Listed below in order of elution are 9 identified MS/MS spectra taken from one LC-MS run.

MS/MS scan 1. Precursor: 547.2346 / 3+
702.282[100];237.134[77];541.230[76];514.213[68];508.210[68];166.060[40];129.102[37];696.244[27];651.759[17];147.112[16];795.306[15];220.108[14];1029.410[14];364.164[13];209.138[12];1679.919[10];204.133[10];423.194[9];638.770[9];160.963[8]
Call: VHTGESPHVC(cam)GDC(cam)GK (very strong, 99%)
Calculated monoisotopic mass: 1638.6879 Da
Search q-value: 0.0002
Taxon: Homo sapiens
Peak labels:
m/z 129.102: y1-H2O
m/z 147.112: y1
m/z 204.133: y2
m/z 209.138: a2
m/z 237.134: b2
m/z 364.164: y3
m/z 423.194: b8^2
m/z 514.213: y14^3
m/z 541.230: p-H2O^3
m/z 638.770: b12^2
m/z 651.759: y12^2
m/z 696.244: y6
m/z 702.282: y13^2
m/z 795.306: y7
m/z 1029.410: y9

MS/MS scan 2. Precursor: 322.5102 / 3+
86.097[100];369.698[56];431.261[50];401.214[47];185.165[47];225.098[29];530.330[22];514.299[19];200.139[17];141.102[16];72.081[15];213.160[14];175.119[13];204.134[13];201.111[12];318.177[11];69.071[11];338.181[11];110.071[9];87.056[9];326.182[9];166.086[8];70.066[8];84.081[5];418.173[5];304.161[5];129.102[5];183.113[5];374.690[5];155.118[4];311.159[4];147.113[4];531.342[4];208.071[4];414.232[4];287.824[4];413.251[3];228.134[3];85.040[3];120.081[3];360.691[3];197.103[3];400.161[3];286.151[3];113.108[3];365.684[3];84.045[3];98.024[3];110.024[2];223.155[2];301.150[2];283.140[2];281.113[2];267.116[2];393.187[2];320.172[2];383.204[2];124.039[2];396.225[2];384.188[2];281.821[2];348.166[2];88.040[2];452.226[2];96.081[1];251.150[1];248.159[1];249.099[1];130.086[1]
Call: NISHIPER (very strong, 99%)
Calculated monoisotopic mass: 964.5090 Da
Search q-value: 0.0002
Taxon: Homo sapiens
Peak labels:
m/z 70.066: P immonium
m/z 84.045: E-H2O immonium
m/z 86.097: L/I immonium
m/z 87.056: a1
m/z 110.071: H immonium
m/z 175.119: y1
m/z 197.103: int. SH-CO
m/z 200.139: a2
m/z 201.111: y3^2
m/z 223.155: int. HI-CO
m/z 225.098: int. SH
m/z 228.134: b2
m/z 251.150: int. HI
m/z 286.151: y2-H2O
m/z 304.161: y2
m/z 320.172: int. ISH-H2O
m/z 326.182: y5^2
m/z 338.181: int. ISH
m/z 360.691: y6-H2O^2
m/z 369.698: y6^2
m/z 383.204: y3-H2O
m/z 384.188: y3-NH3
m/z 401.214: y3
m/z 452.226: b4
m/z 514.299: y4

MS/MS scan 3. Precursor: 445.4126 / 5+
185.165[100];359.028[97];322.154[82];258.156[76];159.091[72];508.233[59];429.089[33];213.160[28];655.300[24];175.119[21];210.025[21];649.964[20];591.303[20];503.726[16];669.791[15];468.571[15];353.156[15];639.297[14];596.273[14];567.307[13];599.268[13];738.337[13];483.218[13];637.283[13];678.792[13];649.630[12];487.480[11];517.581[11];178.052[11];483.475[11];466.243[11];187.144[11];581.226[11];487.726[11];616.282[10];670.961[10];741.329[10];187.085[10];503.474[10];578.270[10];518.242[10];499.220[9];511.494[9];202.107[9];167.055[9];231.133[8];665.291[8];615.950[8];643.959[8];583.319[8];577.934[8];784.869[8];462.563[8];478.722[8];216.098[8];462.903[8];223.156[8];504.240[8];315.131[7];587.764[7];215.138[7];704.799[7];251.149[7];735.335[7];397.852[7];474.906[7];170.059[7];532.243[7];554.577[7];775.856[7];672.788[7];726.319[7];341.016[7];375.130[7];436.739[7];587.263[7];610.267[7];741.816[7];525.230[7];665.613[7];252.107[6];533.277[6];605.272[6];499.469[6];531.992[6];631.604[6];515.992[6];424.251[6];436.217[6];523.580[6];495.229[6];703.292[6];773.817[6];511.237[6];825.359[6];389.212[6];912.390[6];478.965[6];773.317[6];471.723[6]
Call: VLTNHIHTGHHSSM(ox)FWM(ox)R (very strong, 98%)
Calculated monoisotopic mass: 2222.0262 Da
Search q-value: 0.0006
Taxon: Homo sapiens
Peak labels:
m/z 159.091: W immonium
m/z 175.119: y1
m/z 185.165: a2
m/z 213.160: b2
m/z 258.156: y2-CH4SO
m/z 322.154: y2
m/z 353.156: int. TNH
m/z 466.243: int. LTNH
m/z 508.233: y3
m/z 523.580: b14^3
m/z 591.303: y4-CH4SO
m/z 599.268: y14^3
m/z 637.283: y15^3
m/z 655.300: y4
m/z 670.961: y16^3
m/z 704.799: y11^2
m/z 738.337: y5-CH4SO
m/z 741.329: y12-CH4SO^2
m/z 773.317: y12^2
m/z 773.817: y12^2+i
m/z 775.856: b14-H2O^2
m/z 784.869: b14^2

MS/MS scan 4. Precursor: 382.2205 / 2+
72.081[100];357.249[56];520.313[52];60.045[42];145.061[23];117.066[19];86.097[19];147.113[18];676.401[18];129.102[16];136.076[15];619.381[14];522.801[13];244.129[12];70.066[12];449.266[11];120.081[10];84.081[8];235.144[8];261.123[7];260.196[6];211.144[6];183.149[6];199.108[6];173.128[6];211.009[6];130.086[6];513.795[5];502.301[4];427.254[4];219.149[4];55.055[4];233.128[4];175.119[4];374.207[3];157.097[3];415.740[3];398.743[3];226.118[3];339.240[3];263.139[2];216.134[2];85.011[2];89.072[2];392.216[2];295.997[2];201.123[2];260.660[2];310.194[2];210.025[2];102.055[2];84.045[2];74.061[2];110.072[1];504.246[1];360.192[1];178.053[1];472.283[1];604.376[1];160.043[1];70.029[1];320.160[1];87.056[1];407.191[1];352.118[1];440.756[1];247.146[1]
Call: SGVYPLK (very strong, 99%)
Calculated monoisotopic mass: 762.4276 Da
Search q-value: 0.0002
Taxon: Homo sapiens
Peak labels:
m/z 60.045: a1
m/z 70.066: P immonium
m/z 72.081: V immonium
m/z 84.081: K-NH3 immonium
m/z 86.097: L/I immonium
m/z 117.066: a2
m/z 129.102: y1-H2O
m/z 130.086: y1-NH3
m/z 136.076: Y immonium
m/z 145.061: b2
m/z 147.113: y1
m/z 157.097: int. GV
m/z 183.149: int. PL-CO
m/z 211.144: int. PL
m/z 216.134: a3
m/z 226.118: b3-H2O
m/z 233.128: int. YP-CO
m/z 235.144: int. VY-CO
m/z 244.129: b3
m/z 260.196: y2
m/z 260.660: y4^2
m/z 261.123: int. YP
m/z 263.139: int. VY
m/z 310.194: y5^2
m/z 320.160: int. GVY
m/z 339.240: y3-H2O
m/z 357.249: y3
m/z 360.192: int. VYP
m/z 374.207: int. YPL
m/z 407.191: b4
m/z 502.301: y4-H2O
m/z 504.246: b5
m/z 520.313: y4
m/z 619.381: y5
m/z 676.401: y6

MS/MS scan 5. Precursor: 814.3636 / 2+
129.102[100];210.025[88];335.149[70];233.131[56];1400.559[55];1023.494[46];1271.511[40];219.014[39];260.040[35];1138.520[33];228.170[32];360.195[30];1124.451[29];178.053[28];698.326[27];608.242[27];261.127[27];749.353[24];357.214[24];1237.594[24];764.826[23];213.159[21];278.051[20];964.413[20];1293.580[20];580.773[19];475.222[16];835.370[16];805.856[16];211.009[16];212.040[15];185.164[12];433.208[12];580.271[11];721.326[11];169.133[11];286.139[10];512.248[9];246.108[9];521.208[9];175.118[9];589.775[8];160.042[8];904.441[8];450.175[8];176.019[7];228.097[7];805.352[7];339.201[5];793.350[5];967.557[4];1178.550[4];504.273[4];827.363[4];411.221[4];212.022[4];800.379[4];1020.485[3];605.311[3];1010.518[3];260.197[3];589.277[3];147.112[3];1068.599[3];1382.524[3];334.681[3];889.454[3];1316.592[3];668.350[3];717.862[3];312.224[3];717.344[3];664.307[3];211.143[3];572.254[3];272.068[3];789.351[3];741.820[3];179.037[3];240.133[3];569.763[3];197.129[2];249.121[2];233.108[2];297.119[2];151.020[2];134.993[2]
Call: VKEFC(cam)ENLSADC(cam)R (very strong, 99%)
Calculated monoisotopic mass: 1626.7130 Da
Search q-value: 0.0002
Taxon: Homo sapiens
Peak labels:
m/z 175.118: y1
m/z 211.143: b2-NH3
m/z 228.170: b2
m/z 335.149: y2
m/z 339.201: b3-H2O
m/z 357.214: b3
m/z 450.175: y3
m/z 504.273: b4
m/z 521.208: y4
m/z 580.773: b10-H2O^2
m/z 589.775: b10^2
m/z 608.242: y5
m/z 664.307: b5
m/z 721.326: y6
m/z 764.826: y12^2
m/z 793.350: b6
m/z 805.352: p-H2O^2
m/z 805.856: p-NH3^2
m/z 835.370: y7
m/z 964.413: y8
m/z 1020.485: b8
m/z 1124.451: y9
m/z 1178.550: b10
m/z 1271.511: y10
m/z 1293.580: b11
m/z 1382.524: y11-H2O
m/z 1400.559: y11

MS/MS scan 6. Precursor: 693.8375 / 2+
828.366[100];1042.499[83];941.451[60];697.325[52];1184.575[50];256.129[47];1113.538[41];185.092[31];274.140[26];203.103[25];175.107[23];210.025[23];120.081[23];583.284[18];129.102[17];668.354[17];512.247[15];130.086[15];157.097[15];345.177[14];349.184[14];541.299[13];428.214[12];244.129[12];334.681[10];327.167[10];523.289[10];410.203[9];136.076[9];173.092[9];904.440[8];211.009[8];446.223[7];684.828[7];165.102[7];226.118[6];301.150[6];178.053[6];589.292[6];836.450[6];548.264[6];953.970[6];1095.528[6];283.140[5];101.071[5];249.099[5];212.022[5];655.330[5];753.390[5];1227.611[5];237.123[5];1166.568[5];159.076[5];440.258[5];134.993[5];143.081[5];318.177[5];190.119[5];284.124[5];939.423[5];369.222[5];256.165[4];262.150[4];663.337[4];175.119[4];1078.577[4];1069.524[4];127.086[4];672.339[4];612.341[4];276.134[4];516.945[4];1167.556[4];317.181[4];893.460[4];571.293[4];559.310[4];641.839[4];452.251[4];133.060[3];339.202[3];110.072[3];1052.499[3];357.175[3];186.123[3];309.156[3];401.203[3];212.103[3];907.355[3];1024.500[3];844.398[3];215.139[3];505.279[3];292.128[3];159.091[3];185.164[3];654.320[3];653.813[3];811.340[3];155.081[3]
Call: TTAATLMNAYSSR (very strong, 99%)
Calculated monoisotopic mass: 1385.6609 Da
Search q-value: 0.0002
Taxon: Homo sapiens
Peak labels:
m/z 136.076: Y immonium
m/z 143.081: int. AA
m/z 155.081: int. TA-H2O
m/z 173.092: int. TA
m/z 175.107: a2
m/z 175.119: y1
m/z 185.092: b2-H2O
m/z 203.103: b2
m/z 215.139: int. TL
m/z 226.118: int. TAA-H2O
m/z 244.129: int. TAA
m/z 256.129: b3-H2O
m/z 262.150: y2
m/z 274.140: b3
m/z 317.181: a4
m/z 327.167: b4-H2O
m/z 345.177: b4
m/z 349.184: y3
m/z 428.214: b5-H2O
m/z 446.223: b5
m/z 512.247: y4
m/z 541.299: b6-H2O
m/z 548.264: y10-H2O^2
m/z 559.310: b6
m/z 583.284: y5
m/z 672.339: b7-H2O
m/z 684.828: p-H2O^2
m/z 697.325: y6
m/z 811.340: y7-NH3
m/z 828.366: y7
m/z 941.451: y8
m/z 1042.499: y9
m/z 1095.528: y10-H2O
m/z 1113.538: y10
m/z 1166.568: y11-H2O
m/z 1167.556: y11-NH3
m/z 1184.575: y11

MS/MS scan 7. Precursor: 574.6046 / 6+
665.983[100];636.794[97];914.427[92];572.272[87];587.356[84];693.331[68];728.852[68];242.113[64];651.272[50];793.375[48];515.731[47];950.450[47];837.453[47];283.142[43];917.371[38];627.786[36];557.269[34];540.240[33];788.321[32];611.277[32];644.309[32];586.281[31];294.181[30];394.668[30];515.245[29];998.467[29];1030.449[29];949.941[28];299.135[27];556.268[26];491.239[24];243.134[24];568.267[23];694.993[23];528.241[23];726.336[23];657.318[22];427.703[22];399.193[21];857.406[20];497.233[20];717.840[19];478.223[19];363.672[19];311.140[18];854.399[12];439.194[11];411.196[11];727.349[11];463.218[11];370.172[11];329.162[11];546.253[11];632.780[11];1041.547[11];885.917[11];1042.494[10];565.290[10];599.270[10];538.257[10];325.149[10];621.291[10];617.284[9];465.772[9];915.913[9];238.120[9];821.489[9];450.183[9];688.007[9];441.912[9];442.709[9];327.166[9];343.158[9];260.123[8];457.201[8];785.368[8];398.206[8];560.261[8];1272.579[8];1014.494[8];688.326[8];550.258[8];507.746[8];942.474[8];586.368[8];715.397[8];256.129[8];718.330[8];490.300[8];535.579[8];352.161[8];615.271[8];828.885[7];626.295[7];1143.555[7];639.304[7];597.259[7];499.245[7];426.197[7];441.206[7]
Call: STAPSAAASASASAAASSPAGGGAEALELLEHC(cam)GVC(cam)R (very strong, 99%)
Calculated monoisotopic mass: 3441.5889 Da
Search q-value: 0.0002
Taxon: Homo sapiens
Peak labels:
m/z 238.120: int. APS-H2O
m/z 242.113: b3-H2O
m/z 243.134: int. LE
m/z 256.129: int. APS
m/z 260.123: b3
m/z 283.142: int. PAGG
m/z 327.166: int. APSA
m/z 343.158: int. ASSP
m/z 394.668: y6^2
m/z 398.206: int. PSAAA
m/z 411.196: int. PAGGGA
m/z 426.197: b5-H2O
m/z 450.183: y7-H2O^2
m/z 491.239: y4
m/z 497.233: b6-H2O
m/z 515.245: b6
m/z 515.731: y8^2
m/z 568.267: b7-H2O
m/z 572.272: y9^2
m/z 586.281: b7
m/z 627.786: y10-H2O^2
m/z 636.794: y10^2
m/z 639.304: b8-H2O
m/z 651.272: y5
m/z 657.318: b8
m/z 665.983: y19^3
m/z 693.331: y11^2
m/z 694.993: y20^3
m/z 726.336: b9-H2O
m/z 728.852: y12^2
m/z 788.321: y6
m/z 793.375: y13^2
m/z 828.885: y14^2
m/z 857.406: y15^2
m/z 885.917: y16^2
m/z 914.427: y17^2
m/z 917.371: y7
m/z 949.941: y18^2
m/z 950.450: y18^2+i
m/z 998.467: y19^2
m/z 1030.449: y8
m/z 1272.579: y10

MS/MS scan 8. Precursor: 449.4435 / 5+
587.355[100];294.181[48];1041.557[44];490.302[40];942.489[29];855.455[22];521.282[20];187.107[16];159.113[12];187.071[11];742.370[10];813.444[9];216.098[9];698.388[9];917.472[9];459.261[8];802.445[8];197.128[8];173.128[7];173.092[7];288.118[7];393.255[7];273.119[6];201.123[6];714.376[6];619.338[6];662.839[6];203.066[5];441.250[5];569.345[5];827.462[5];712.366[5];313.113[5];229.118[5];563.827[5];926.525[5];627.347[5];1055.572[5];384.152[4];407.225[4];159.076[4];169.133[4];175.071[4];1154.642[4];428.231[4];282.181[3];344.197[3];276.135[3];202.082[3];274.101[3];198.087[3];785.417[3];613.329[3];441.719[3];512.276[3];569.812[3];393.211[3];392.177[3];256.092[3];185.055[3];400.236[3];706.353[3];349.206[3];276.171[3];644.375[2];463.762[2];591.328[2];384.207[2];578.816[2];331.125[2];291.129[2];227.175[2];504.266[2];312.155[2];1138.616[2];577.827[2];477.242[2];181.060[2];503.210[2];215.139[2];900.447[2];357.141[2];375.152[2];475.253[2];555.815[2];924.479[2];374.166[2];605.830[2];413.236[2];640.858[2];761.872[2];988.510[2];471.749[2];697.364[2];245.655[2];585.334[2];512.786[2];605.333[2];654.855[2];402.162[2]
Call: VSLERLDLDLTADSQPPVFK (very strong, 99%)
Calculated monoisotopic mass: 2242.1845 Da
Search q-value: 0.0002
Taxon: Homo sapiens
Peak labels:
m/z 159.076: int. AD-CO
m/z 159.113: a2
m/z 173.092: int. TA
m/z 173.128: int. SL-CO
m/z 175.071: int. DS-CO
m/z 185.055: int. DS-H2O
m/z 187.071: int. AD
m/z 187.107: b2
m/z 197.128: y3^2
m/z 198.087: int. SQ-H2O
m/z 201.123: int. SL
m/z 203.066: int. DS
m/z 215.139: int. LT
m/z 216.098: int. SQ
m/z 229.118: int. LD
m/z 245.655: y4^2
m/z 256.092: int. ADS-H2O
m/z 274.101: int. ADS
m/z 276.171: y2-H2O
m/z 282.181: b3-H2O
m/z 288.118: int. TAD
m/z 294.181: y2
m/z 313.113: int. DSQ-H2O
m/z 331.125: int. DSQ
m/z 344.197: int. PVF
m/z 375.152: int. TADS
m/z 393.211: y7-NH3^2
m/z 402.162: int. ADSQ
m/z 407.225: b7^2
m/z 441.250: int. PPVF
m/z 490.302: y4
m/z 512.276: b9-H2O^2
m/z 521.282: b9^2
m/z 577.827: b10^2
m/z 585.334: b5
m/z 587.355: y5
m/z 619.338: b11-H2O^2
m/z 654.855: b12-H2O^2
m/z 698.388: y6-NH3
m/z 785.417: y7-NH3
m/z 802.445: y7
m/z 813.444: b7
m/z 900.447: y8-NH3
m/z 917.472: y8
m/z 926.525: b8
m/z 988.510: y9
m/z 1041.557: b9
m/z 1154.642: b10

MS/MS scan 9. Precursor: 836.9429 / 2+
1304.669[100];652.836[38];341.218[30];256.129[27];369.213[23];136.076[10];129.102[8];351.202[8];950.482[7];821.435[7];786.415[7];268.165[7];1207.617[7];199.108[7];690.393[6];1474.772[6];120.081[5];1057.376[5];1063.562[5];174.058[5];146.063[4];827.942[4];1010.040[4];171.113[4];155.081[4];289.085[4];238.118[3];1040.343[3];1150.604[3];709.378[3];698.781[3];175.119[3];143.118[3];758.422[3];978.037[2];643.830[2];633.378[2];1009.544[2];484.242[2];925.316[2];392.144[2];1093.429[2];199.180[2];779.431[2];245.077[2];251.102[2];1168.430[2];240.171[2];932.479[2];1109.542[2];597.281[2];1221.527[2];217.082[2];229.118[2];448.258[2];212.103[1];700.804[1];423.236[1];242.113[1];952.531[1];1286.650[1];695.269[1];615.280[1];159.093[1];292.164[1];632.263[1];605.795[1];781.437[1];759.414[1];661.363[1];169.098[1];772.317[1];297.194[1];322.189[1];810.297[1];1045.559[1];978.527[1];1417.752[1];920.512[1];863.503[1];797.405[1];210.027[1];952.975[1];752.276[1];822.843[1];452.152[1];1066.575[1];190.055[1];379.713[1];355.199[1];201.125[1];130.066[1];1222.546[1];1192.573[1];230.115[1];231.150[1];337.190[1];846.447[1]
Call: TPGLPGSLEMGPLTFR (very strong, 99%)
Calculated monoisotopic mass: 1671.8654 Da
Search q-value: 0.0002
Taxon: Homo sapiens
Peak labels:
m/z 120.081: F immonium
m/z 155.081: int. PG
m/z 171.113: a2
m/z 175.119: y1
m/z 199.108: b2
m/z 201.125: int. SL
m/z 238.118: b3-H2O
m/z 242.113: int. PGS
m/z 256.129: b3
m/z 268.165: int. PGL
m/z 322.189: y2
m/z 341.218: a4
m/z 351.202: b4-H2O
m/z 355.199: int. LPGS
m/z 369.213: b4
m/z 423.236: y3
m/z 448.258: b5-H2O
m/z 484.242: int. PGSLE
m/z 615.280: int. PGSLEM
m/z 633.378: y5
m/z 643.830: y12-H2O^2
m/z 652.836: y12^2
m/z 690.393: y6
m/z 709.378: y13^2
m/z 786.415: y15^2
m/z 821.435: y7
m/z 827.942: p-H2O^2
m/z 932.479: y8-H2O
m/z 950.482: y8
m/z 1045.559: y9-H2O
m/z 1063.562: y9
m/z 1150.604: y10
m/z 1207.617: y11
m/z 1286.650: y12-H2O
m/z 1304.669: y12
m/z 1417.752: y13
m/z 1474.772: y14

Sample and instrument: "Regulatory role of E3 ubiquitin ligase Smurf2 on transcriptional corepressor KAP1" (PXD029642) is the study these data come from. Sample from Homo sapiens. Sample conditions: strain: HEK293T; material: cells; genotype: FLAG-KAP1 overexpression. The peptides come from proteins digested with trypsin. Mass spectrometer Q Exactive, fragmentation HCD.